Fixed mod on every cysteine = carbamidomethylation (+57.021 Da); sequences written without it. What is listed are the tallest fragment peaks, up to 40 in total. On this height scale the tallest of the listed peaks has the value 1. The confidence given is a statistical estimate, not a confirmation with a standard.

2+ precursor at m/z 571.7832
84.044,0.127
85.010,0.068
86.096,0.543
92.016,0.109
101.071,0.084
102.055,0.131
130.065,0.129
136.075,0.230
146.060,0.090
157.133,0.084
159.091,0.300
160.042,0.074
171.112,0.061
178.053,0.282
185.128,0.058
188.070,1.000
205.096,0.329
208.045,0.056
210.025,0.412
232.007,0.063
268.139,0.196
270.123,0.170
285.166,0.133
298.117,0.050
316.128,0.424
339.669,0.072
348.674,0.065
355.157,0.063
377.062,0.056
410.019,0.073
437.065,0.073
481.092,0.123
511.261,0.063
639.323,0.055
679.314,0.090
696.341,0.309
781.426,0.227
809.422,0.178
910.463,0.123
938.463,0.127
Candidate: QRPEQGLEW, 99%
PTMs: none | Elemental formula: C50H75N15O16 | Monoisotopic mass: 1141.5516 Da | Error: +0.2 ppm | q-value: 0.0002 | Neutral mass: 1141.552 Da
Assignments: 84.044 -> E-H2O immonium, 86.096 -> L/I immonium, 101.071 -> a1, 102.055 -> E immonium, 159.091 -> W immonium, 171.112 -> int GL, 205.096 -> y1, 268.139 -> b2-NH3, 285.166 -> b2, 316.128 -> y2-H2O, 339.669 -> b6-H2O^2, 348.674 -> b6^2, 355.157 -> int PEQ, 511.261 -> b4, 639.323 -> b5, 679.314 -> b6-NH3, 696.341 -> b6, 781.426 -> a7, 809.422 -> b7, 938.463 -> b8

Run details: The sample originates from Mus musculus. The sample: strain: C57BL/6J; material: testis; time: 8 weeks of age; extract: calmodulin immunoprecipitation eluate. The protein sample was treated with trypsin for digestion. Spectra were acquired on Q Exactive HF. These are deconvoluted peaks, so an ion of higher charge, the precursor included, can appear at its 1+ m/z.